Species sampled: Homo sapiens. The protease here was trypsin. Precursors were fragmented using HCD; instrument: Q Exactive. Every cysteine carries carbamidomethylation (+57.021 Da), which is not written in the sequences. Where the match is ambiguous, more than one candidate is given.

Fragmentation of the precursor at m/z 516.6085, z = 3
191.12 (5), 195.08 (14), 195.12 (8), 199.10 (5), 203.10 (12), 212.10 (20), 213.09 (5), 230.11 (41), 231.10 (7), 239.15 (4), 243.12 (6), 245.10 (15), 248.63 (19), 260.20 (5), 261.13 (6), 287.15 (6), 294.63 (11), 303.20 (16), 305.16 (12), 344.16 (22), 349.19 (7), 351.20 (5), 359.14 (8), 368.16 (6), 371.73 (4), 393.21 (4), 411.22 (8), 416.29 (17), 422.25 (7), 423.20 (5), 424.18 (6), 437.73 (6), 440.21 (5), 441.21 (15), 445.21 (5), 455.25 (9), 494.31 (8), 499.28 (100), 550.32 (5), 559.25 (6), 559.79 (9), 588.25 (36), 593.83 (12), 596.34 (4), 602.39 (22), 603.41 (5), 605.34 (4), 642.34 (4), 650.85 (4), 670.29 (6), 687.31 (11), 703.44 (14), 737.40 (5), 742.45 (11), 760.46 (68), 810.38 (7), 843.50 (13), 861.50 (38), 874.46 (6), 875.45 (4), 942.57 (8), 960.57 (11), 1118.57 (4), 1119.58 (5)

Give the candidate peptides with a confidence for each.
TQNPM(ox)VTGTSVLGVK [99%]

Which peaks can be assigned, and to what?
760.46  y8
230.11  b2
861.50  y9
588.25  b5
602.39  y6
344.16  b3
212.10  b2-H2O
416.29  y4
303.20  y3
245.10  internal PM(ox)
441.21  b4
703.44  y7
843.50  y9-H2O
593.83  y12-H2O++
687.31  b6
742.45  y8-H2O
960.57  y10
359.14  internal NPM(ox)
942.57  y10-H2O
422.25  y9-H2O++
670.29  b6-NH3
424.18  b4-NH3
213.09  b2-NH3
423.20  b4-H2O
445.21  internal PM(ox)VT
650.85  y13-H2O++
371.73  y8-H2O++

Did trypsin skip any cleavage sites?
No.

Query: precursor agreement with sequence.
m/z calculated: 516.6081. Resulting error: +0.8 ppm.

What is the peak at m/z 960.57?
What appears at m/z 960.57 is y10, namely the last 10 residues (VTGTSVLGVK), charge 1+.